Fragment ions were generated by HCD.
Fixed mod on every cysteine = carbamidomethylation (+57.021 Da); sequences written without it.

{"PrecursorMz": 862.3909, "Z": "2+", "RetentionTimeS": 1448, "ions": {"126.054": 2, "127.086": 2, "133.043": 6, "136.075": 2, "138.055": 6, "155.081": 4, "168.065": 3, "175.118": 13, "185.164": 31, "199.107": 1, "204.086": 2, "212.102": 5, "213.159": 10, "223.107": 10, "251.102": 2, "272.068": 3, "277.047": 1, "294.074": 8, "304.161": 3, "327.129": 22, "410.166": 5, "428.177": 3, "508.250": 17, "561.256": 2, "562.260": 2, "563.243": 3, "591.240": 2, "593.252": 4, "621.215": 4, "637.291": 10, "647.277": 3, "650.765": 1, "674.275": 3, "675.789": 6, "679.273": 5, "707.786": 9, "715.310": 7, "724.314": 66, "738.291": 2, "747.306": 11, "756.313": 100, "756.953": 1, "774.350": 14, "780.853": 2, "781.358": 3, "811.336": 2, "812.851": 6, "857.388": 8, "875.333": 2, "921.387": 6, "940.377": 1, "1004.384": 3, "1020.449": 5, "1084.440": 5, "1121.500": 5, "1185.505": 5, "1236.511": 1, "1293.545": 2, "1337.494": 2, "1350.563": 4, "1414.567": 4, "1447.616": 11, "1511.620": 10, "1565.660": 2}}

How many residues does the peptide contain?
The peptide is 15 residues long.

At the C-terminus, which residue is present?
Arginine, R.

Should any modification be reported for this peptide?
Yes. The peptide carries the following: oxidation on M9.

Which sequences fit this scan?
VLPGGDTYM(+15.99)HEGFER
How sure: 0.99

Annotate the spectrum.
  756.313 y13^2+
  724.314 y13-64^2+
  185.164 a2
  327.129 int PGGD
  508.250 y4
  774.350 y6
  175.118 y1
  747.306 y13-18^2+
  1447.616 y13-64
  1511.620 y13
  637.291 y5
  213.159 b2
  707.786 y12^2+
  857.388 y7-64
  675.789 y12-64^2+
  921.387 y7
  812.851 y14^2+
  212.102 int PGG
  1185.505 y9
  1121.500 y9-64
  1020.449 y8-64
  679.273 y11^2+
  1084.440 y8
  1414.567 y12
  155.081 int PG
  1350.563 y12-64
  593.252 y9^2+
  647.277 y11-64^2+
  304.161 y2
  781.358 y14-64^2+ isotope
  428.177 int PGGDT
  591.240 int PGGDTY
  780.853 y14-64^2+
  127.086 int PG-28
  561.256 y9-64^2+
  136.075 Y immonium
  1293.545 y11-64
  650.765 y10^2+

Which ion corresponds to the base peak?
The signal at m/z 756.313 corresponds to y13^2+, namely the last 13 residues (PGGDTYMHEGFER), charge 2+.

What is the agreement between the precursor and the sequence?
From the calculated m/z, 862.3909, an error of 0.0 ppm follows.